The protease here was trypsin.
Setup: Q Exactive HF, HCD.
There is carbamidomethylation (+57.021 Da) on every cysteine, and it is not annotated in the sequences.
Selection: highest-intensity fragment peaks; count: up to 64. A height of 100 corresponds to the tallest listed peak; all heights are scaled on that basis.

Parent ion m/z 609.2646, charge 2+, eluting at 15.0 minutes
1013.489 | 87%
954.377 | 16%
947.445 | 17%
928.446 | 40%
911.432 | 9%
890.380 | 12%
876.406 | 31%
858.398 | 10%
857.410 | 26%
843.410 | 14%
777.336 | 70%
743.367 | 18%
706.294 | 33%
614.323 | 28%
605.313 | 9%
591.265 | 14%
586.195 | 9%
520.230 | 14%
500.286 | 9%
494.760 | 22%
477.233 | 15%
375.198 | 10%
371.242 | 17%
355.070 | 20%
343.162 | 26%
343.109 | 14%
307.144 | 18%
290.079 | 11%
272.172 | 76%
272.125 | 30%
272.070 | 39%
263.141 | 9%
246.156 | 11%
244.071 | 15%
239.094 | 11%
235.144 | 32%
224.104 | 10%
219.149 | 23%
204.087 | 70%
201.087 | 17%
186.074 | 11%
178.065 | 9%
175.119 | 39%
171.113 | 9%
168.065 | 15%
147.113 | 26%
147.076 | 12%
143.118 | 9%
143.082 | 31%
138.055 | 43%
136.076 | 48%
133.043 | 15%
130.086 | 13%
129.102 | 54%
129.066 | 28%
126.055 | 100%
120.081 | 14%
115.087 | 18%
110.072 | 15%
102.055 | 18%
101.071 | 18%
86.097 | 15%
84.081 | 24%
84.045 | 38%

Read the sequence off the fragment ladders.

The precursor appears at m/z 609.2646 with charge 2+; its neutral mass is 1216.515 Da.

y ladder, starting at 19.018 for water plus a proton, read from the C-terminus:
y1 175.119: +156.101 = R
y2 272.172: +97.053 = P
y3 371.242: +99.070 = V
y4 500.286: +129.044 = E
y5 614.323: +114.037 = N
y6 743.367: +129.044 = E
y7 857.410: +114.043 = N
y8 928.446: +71.036 = A
From the last y ion to the intact peptide (MH+): 289.08 = perhaps C(+57.02) + E (order unknown)

What the steps support is <gap 289.08>ANENEVPR; they leave the rest open.

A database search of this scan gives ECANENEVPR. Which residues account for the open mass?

EC[+57.0215] weighs 289.073, for the gap of 289.08.
The whole peptide comes to 1216.514 Da, against 1216.515 measured.

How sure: 99%
Fragment annotation:
- 84.05: Imm-E-H2O
- 102.06: a1
- 133.04: Imm-C(cam)
- 175.12: y1
- 272.07: b2-H2O
- 272.17: y2
- 290.08: b2
- 343.11: b3-H2O
- 371.24: y3
- 500.29: y4
- 586.20: b5-H2O
- 614.32: y5
- 743.37: y6
- 857.41: y7
- 911.43: y8-NH3
- 928.45: y8
Looks chimeric with: AAEAVASEDEAR [z=2] - b2 143.08, y2 246.16, b3 272.13, b4 343.16, y3 375.20, y7 777.34, y8 876.41, y9 947.45